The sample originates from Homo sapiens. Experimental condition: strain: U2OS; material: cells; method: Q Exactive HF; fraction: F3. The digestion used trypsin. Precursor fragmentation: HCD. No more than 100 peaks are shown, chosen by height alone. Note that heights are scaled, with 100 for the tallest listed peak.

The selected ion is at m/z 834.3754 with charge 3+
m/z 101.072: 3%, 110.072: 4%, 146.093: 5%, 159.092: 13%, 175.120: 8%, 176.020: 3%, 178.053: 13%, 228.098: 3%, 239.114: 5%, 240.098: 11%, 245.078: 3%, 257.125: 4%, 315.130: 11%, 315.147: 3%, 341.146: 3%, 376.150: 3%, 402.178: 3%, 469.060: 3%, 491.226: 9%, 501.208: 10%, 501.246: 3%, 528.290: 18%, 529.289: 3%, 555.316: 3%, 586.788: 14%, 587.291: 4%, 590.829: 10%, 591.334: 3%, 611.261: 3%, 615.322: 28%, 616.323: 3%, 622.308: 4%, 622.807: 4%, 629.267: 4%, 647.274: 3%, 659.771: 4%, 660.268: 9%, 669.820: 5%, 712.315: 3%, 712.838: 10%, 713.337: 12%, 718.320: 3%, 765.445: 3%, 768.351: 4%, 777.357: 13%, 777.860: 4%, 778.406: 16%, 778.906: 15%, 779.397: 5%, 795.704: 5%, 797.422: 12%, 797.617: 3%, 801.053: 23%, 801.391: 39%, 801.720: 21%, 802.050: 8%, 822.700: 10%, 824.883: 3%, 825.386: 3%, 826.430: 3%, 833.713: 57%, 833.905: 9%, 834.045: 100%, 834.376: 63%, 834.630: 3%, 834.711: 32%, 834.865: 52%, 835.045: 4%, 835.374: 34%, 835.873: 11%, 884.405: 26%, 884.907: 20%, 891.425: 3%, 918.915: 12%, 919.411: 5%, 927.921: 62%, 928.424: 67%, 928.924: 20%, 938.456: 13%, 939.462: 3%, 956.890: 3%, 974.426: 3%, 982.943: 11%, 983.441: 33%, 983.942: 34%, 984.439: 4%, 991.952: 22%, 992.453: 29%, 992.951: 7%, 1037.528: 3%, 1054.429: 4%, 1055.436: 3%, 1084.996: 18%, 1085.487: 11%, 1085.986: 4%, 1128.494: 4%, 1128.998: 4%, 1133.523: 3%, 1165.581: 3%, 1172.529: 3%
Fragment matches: Imm-Q = 101.072; Imm-H = 110.072; Imm-W = 159.092; y1 = 175.120; b3-H2O = 228.098; internal N(+0.98)E = 245.078; internal GQA = 257.125; b4-H2O = 315.130; internal WQ = 315.147; internal SWQ = 402.178; b5-H2O = 501.208; internal WQSV = 501.246; y5 = 528.290; y5 13C = 529.289; y6 = 615.322; y6 13C = 616.323; b6-H2O = 629.267; b6 = 647.274; y13++ = 712.838; y13++ 13C = 713.337; y14-H2O++ = 768.351; y14++ = 777.357; y14++ 13C = 777.860; y7 = 801.391; parent+++ = 834.376; parent+++ 13C = 834.711; parent+++ 13C2 = 835.045; y16++ = 884.405; y16++ 13C = 884.907; y17-H2O++ = 918.915; y17-H2O++ 13C = 919.411; y17++ = 927.921; y17++ 13C = 928.424; y17++ 13C2 = 928.924; y8 = 938.456; y8 13C = 939.462; y18-H2O++ = 982.943; y18-NH3++ = 983.441; y18-NH3++ 13C = 983.942; y18-NH3++ 13C2 = 984.439; y18++ = 991.952; y18++ 13C = 992.453; y18++ 13C2 = 992.951; y9 = 1037.528; y19++ = 1084.996; b21++ = 1128.494; b21++ 13C = 1128.998; y10 = 1165.581
Match: ASSSWQSVN(+0.98)ESGDQVHWSPGQAR
Confidence in the match: 98%
PTMs: deamidation on N9 | Precursor error: +1.6 ppm | Share of listed intensity explained: 56% | Source protein: Discoidin, CUB and LCCL domain-containing protein 1 (DCBLD1, Q8N8Z6) | Position in protein: 269-291 | Organism: Homo sapiens